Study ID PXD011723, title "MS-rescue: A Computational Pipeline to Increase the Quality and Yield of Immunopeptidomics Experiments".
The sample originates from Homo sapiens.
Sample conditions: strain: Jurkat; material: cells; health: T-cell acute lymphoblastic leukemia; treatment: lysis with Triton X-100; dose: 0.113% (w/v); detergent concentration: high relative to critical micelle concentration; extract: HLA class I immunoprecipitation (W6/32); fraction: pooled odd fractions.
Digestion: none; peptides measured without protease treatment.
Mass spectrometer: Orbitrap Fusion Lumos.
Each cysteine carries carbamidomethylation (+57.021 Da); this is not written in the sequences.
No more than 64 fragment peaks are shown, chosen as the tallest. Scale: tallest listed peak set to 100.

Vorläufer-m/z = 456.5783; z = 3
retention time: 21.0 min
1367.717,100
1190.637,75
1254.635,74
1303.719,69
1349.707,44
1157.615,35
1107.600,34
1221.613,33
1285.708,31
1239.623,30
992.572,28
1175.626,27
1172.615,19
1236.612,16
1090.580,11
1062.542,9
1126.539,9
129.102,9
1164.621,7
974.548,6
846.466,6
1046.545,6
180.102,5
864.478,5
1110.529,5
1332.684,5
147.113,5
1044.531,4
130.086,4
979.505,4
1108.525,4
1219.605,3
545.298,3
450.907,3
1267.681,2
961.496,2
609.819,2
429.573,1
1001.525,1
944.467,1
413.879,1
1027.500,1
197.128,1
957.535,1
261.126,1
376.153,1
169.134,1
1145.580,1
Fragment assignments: 147.113: y1 +K; 992.572: y8; 1107.600: y9 +D; 1254.635: y10 +M(+15.99); 261.126: b2 +IM(+15.99); 376.153: b3 +D; 1221.613: b10; 129.102: y1-H2O; 130.086: y1-NH3; 1090.580: y9-NH3; 545.298: y9-H2O(2+); 1190.637: y10-CH4SO; 197.128: b2-CH4SO; 1157.615: b10-CH4SO; 450.907: precursor-NH3(3+); 1367.717: precursor
Candidate: IM(+15.99)DGNRRYAKK
Assignment confidence: 0.90
PTMs: oxidation on M2
Formula: C57H98N20O17S
Mass error: -0.6 ppm
Taxon: Homo sapiens
Order taken from the database: G4-K10